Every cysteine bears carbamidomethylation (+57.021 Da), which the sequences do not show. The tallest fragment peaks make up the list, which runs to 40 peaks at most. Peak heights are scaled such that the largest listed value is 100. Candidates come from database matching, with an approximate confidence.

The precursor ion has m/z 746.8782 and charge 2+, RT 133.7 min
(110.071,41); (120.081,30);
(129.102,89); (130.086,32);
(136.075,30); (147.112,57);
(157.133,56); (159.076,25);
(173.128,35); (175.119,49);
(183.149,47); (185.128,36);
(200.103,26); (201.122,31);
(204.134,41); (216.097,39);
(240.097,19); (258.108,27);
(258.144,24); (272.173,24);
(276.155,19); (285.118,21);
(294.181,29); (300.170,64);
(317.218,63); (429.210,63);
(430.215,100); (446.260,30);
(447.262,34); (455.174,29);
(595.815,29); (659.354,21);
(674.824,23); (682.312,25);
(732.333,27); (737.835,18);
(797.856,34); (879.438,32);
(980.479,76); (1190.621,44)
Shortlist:
#1 TGGSPITGYHVEFK | firm
Modifications: none | Molecular formula: C68H101N17O21 | Precursor mass error: +4.1 ppm | Explained intensity: 39% | Cleavages seen: 8 of 13 | Protein match: Titin isoform X1 (ttn.1, A0AC58GHJ4) | Species: Danio rerio | Neutral mass: 1491.742 Da | Residues whose order the peaks leave open: T1-G2, P5-I6, G8-Y9, H10-E12
Interpreted peaks:
147.112,y1
294.181,y2
659.354,y5
879.438,y7
980.479,y8
1190.621,y10
595.815,y10²⁺
159.076,b2
216.097,b3
129.102,y1-H2O
130.086,y1-NH3
285.118,b4-H2O
110.071,imm. H
120.081,imm. F
136.075,imm. Y

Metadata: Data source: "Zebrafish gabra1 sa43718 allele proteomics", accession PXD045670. The sample originates from Danio rerio. Sample conditions: material: whole brain homogenate. Digestion of the proteins employed trypsin. Spectra were acquired on Q Exactive.